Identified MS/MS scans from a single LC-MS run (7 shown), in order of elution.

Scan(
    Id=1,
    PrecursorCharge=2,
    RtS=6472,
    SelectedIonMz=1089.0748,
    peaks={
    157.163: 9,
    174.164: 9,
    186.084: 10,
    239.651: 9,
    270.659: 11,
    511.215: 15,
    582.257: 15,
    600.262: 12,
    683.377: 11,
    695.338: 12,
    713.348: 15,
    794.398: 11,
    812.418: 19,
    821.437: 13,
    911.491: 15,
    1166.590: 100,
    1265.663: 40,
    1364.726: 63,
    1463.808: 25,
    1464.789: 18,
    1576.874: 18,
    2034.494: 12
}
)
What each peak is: [(1166.590, "y9"), (1265.663, "y10 +V"), (1364.726, "y11 +V"), (1463.808, "y12 +V"), (1576.874, "y13 +L"), (600.262, "b7"), (713.348, "b8 +L"), (812.418, "b9 +V"), (911.491, "b10 +V"), (511.215, "b6-H2O"), (582.257, "b7-H2O"), (695.338, "b8-H2O"), (794.398, "b9-H2O")]
First choice: EVGADGALVVVPYYNKPTQR as its M+1 isotope [strong]
Modified residues: none | Molecular formula: C98H154N26O30 | Calculated mass: 2175.1324 Da | Backbone bonds with an ion: 5 of 19 | Observed mass: 2176.135 Da (M+1 peak)

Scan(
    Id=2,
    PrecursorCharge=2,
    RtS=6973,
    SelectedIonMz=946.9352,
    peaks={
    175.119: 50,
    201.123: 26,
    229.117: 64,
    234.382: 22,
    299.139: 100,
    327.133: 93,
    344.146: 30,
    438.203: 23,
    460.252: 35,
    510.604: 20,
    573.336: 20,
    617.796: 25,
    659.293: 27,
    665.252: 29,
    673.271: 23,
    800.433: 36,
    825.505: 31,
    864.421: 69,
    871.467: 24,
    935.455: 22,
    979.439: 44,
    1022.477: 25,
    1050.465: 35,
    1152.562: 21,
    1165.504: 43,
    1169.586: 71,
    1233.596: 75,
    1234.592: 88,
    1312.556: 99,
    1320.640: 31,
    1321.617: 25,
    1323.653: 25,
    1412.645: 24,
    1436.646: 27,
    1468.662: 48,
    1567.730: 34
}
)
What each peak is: [(175.119, "y1 +R"), (460.252, "y4 +DAV"), (573.336, "y5 +I"), (864.421, "y8 +GSM[+15.9949]"), (935.455, "y9 +A"), (1022.477, "y10 +S"), (1234.592, "y12 +PN[+0.9840]"), (617.796, "y12++"), (1321.617, "y13 +S"), (1436.646, "y14 +D"), (229.117, "b2 +LD"), (659.293, "b6"), (871.467, "y9-CH4SO"), (201.123, "a2"), (344.146, "int. DVE")]
First choice: LDVEDSPN[+0.9840]SAGSM[+15.9949]IDAVR [strong]
Modified residues: deamidation on N8 and oxidation on M13 | Molecular formula: C76H125N21O33S | Calculated mass: 1891.8469 Da | Backbone bonds with an ion: 10 of 17 | Observed mass: 1891.856 Da

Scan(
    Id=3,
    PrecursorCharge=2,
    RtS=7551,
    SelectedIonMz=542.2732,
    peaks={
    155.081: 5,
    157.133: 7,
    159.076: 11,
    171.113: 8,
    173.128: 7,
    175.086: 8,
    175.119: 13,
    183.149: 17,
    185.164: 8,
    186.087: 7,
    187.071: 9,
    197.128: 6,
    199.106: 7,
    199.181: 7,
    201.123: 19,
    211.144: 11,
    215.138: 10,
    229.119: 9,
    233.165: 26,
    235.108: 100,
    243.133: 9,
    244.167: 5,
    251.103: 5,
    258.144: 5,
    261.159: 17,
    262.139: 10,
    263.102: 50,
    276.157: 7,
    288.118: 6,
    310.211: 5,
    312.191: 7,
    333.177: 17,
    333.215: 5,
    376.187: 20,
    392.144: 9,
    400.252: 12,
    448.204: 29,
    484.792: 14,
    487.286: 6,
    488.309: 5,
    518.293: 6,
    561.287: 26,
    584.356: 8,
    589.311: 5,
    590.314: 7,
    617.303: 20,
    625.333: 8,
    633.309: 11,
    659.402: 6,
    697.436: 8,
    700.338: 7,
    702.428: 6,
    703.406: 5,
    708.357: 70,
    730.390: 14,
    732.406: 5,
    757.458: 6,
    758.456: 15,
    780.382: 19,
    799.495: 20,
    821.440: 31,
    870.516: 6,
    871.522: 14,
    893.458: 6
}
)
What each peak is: [(262.139, "y2 +DK"), (333.177, "y3 +A"), (448.204, "y4 +D"), (561.287, "y5 +I"), (708.357, "y6 +F"), (821.440, "y7 +I"), (263.102, "b2 +DF"), (376.187, "b3 +I"), (235.108, "a2"), (159.076, "int. DA-CO"), (187.071, "int. DA"), (201.123, "int. ID-CO"), (229.119, "int. ID"), (233.165, "int. FI-CO"), (261.159, "int. FI")]
First choice: DFIFIDADK [very strong]
Modified residues: none | Molecular formula: C51H74N10O16 | Calculated mass: 1082.5284 Da | Backbone bonds with an ion: 6 of 8 | Observed mass: 1082.532 Da

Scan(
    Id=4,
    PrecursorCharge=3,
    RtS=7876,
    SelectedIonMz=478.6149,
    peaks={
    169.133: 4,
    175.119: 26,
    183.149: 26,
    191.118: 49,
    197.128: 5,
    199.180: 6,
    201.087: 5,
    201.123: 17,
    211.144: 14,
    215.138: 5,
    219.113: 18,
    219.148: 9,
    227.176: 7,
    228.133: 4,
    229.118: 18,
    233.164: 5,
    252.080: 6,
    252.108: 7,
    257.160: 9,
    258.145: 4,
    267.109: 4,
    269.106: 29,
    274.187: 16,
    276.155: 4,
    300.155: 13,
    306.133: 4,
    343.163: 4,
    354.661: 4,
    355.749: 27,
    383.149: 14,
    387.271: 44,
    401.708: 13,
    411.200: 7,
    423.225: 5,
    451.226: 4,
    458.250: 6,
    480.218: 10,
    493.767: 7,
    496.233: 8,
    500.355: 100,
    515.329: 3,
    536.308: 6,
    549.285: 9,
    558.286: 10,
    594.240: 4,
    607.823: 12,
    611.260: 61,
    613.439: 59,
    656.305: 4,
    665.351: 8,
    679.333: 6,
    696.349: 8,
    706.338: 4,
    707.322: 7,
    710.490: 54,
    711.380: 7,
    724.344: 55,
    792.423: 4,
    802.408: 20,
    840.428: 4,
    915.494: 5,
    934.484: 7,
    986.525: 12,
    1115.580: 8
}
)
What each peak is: [(175.119, "y1 +R"), (274.187, "y2 +V"), (387.271, "y3 +L"), (500.355, "y4 +L"), (613.439, "y5 +L"), (710.490, "y6 +P"), (355.749, "y6++"), (269.106, "b2 +MH"), (383.149, "b3 +N"), (496.233, "b4 +L"), (611.260, "b5 +D"), (306.133, "b5++"), (724.344, "b6 +L"), (411.200, "b7++ +P"), (934.484, "b8 +L"), (257.160, "y2-NH3"), (706.338, "b6-H2O"), (707.322, "b6-NH3"), (696.349, "a6"), (183.149, "int. LP-CO"), (199.180, "int. LL-CO"), (201.123, "int. LD-CO"), (211.144, "int. LP"), (227.176, "int. LL"), (228.133, "int. NL"), (229.118, "int. LD"), (252.108, "int. HN"), (343.163, "int. NLD"), (480.218, "int. HNLD")]
First choice: MHNLDLPLLLVR [very strong]
Modified residues: none | Molecular formula: C65H112N18O16S | Calculated mass: 1432.8224 Da | Backbone bonds with an ion: 10 of 11 | Observed mass: 1432.823 Da

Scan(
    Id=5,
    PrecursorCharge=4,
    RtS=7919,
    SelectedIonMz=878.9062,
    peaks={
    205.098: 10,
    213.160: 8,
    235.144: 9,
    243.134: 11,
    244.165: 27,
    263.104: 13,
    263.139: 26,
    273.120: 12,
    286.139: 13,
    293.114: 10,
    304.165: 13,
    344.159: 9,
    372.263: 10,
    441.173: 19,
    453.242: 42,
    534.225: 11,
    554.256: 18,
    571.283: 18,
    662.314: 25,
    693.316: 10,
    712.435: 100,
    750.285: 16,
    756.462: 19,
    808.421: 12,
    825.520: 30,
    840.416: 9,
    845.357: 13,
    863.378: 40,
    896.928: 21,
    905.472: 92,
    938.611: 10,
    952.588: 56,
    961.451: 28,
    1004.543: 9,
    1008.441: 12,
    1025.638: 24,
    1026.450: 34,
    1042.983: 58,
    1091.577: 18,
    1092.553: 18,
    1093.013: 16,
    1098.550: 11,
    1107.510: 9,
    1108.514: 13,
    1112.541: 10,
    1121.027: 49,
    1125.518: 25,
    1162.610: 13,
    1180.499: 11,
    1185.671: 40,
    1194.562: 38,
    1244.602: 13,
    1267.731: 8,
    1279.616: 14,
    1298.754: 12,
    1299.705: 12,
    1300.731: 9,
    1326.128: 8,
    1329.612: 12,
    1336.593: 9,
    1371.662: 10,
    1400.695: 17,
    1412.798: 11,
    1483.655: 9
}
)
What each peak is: [(244.165, "y2 +PK"), (372.263, "y3 +K"), (808.421, "y7"), (905.472, "y8 +P"), (453.242, "y8++"), (1004.543, "y9 +V"), (1091.577, "y10 +S"), (1162.610, "y11 +A"), (896.928, "y16++"), (961.451, "y17++ +E"), (1042.983, "y18++ +Y"), (1121.027, "y20++ +GV"), (1194.562, "y21++ +F"), (263.104, "b2 +FD"), (750.285, "b6"), (863.378, "b7 +L"), (1026.450, "b8 +Y"), (1125.518, "b9 +V"), (1329.612, "b11 +FG"), (845.357, "b7-H2O"), (1008.441, "b8-H2O"), (1107.510, "b9-H2O"), (205.098, "int. FG"), (235.144, "int. YV-CO"), (243.134, "int. EL"), (263.139, "int. YV"), (293.114, "int. YE"), (304.165, "int. VFG"), (662.314, "int. PSGYEK")]
First choice: FDTEQELYVFGVYENYDTHASVPSGYEKPK [very strong]
Modified residues: none | Molecular formula: C161H226N36O53 | Calculated mass: 3511.6096 Da | Backbone bonds with an ion: 17 of 29 | Observed mass: 3511.596 Da

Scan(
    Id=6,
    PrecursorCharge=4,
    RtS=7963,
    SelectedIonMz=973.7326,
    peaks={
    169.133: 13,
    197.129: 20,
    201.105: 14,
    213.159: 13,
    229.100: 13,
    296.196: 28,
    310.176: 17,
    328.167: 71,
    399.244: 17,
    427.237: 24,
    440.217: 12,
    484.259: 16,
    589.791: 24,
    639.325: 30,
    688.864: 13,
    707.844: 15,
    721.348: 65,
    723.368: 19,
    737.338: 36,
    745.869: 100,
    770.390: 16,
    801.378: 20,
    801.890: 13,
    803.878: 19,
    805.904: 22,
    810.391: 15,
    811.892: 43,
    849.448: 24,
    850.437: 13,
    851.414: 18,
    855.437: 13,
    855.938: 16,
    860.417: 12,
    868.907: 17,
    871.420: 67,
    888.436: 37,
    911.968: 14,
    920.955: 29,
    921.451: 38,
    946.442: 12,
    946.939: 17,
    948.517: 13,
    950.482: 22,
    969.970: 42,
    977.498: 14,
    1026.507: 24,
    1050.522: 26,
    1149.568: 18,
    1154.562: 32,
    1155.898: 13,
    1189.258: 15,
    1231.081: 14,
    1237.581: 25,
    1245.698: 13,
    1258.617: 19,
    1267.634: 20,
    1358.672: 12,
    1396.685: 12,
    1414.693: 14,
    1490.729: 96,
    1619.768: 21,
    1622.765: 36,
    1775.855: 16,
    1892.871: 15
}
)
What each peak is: [(310.176, "y2 +YK"), (721.348, "y6"), (849.448, "y7 +K"), (948.517, "y8 +V"), (1237.581, "y10 +C[+57.0215]E"), (1490.729, "y13 +PGV"), (745.869, "y13++"), (1619.768, "y14 +E"), (810.391, "y14++"), (1775.855, "y16 +GV"), (888.436, "y16++"), (969.970, "y17++ +Y"), (1026.507, "y18++ +L"), (1258.617, "y22++"), (1155.898, "y32+++"), (229.100, "b2 +MP"), (328.167, "b3 +V"), (427.237, "b4 +V"), (484.259, "b5 +G"), (1050.522, "b11"), (589.791, "b12++ +Q"), (639.325, "b13++ +V"), (688.864, "b14++ +V"), (871.420, "b17++ +SYD"), (920.955, "b18++ +V"), (977.498, "b19++ +L"), (801.378, "y14-H2O++"), (851.414, "y15-NH3++"), (723.368, "b15-H2O++"), (201.105, "a2"), (399.244, "a4"), (169.133, "int. PV-CO"), (197.129, "int. PV"), (213.159, "int. VL"), (296.196, "int. PVV"), (921.451, "b18++ isotope")]
First choice: MPVVGPFGAGHQVVSYDVLYGVEPGVC[+57.0215]EVKPGQEYK [very strong]
Modified residues: carbamidomethylation on C27 | Molecular formula: C177H267N43O52S2 | Calculated mass: 3890.9012 Da | Backbone bonds with an ion: 19 of 35 | Observed mass: 3890.901 Da

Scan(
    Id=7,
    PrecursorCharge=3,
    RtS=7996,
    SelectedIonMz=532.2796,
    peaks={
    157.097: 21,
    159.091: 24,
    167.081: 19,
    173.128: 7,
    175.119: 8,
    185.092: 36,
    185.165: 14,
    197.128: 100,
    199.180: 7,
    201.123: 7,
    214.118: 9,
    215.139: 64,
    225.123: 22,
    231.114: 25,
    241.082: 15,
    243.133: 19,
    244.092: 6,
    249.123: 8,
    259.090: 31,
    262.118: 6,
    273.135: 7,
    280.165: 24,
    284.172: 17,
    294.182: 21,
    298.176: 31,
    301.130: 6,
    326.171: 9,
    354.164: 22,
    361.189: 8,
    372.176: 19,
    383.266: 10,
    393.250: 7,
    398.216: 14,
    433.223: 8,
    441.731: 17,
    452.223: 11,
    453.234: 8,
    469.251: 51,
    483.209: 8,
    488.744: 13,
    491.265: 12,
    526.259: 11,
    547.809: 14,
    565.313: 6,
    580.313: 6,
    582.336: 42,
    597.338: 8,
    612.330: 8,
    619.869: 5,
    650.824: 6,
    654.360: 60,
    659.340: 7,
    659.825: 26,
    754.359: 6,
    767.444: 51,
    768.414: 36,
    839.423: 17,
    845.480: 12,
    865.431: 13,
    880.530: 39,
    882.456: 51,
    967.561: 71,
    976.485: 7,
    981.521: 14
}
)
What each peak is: [(284.172, "y2 +HK"), (398.216, "y3 +N"), (469.251, "y4 +A"), (582.336, "y5 +I"), (768.414, "y6 +W"), (882.456, "y7 +N"), (441.731, "y7++"), (981.521, "y8 +V"), (491.265, "y8++"), (547.809, "y9++ +L"), (612.330, "y10++ +E"), (243.133, "b2 +EI"), (372.176, "b3 +E"), (452.223, "y4-NH3"), (565.313, "y5-NH3"), (865.431, "y7-NH3"), (433.223, "y7-NH3++"), (225.123, "b2-H2O"), (354.164, "b3-H2O"), (483.209, "b4-H2O"), (215.139, "a2"), (159.091, "W immonium")]
First choice: EIEELVNWIANHK [very strong]
Modified residues: none | Molecular formula: C72H111N19O22 | Calculated mass: 1593.8151 Da | Backbone bonds with an ion: 10 of 12 | Observed mass: 1593.817 Da

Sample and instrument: The sample was taken from Aquifex aeolicus. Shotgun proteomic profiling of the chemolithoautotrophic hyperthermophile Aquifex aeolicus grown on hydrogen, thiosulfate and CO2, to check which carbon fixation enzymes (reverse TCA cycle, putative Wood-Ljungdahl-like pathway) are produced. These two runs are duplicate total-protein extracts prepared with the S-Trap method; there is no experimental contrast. Conditions of this sample: strain: VF5; material: cells; medium: SME mineral medium with thiosulfate under H2/CO2; time: late exponential phase; extract: total protein extract (5% SDS), S-Trap digestion. The protease used was trypsin. Fragmentation by HCD; spectra measured on Q Exactive.